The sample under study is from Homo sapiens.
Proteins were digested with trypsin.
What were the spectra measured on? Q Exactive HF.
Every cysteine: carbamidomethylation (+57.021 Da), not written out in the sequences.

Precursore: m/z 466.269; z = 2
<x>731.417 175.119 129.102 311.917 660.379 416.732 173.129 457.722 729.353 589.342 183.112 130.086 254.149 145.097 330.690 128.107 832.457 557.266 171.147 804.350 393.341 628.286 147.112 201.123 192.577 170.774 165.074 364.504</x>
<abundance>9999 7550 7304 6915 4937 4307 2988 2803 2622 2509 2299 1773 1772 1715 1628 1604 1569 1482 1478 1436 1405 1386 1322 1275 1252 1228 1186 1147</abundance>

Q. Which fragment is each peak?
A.
173.129	a2
175.119	y1
183.112	b2-H2O
201.123	b2
254.149	b3-H2O
330.690	y6++
416.732	y8++
589.342	y5
660.379	y6
731.417	y7
832.457	y8

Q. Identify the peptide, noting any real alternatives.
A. VTAAGQTKR
Confidence: secure, 99%
Close rivals: n/a

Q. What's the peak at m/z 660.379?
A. The annotation at m/z 660.379 is y6, which stands for the last 6 residues (AGQTKR), charge 1+.

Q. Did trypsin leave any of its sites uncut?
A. Count: 1. Location: after K8.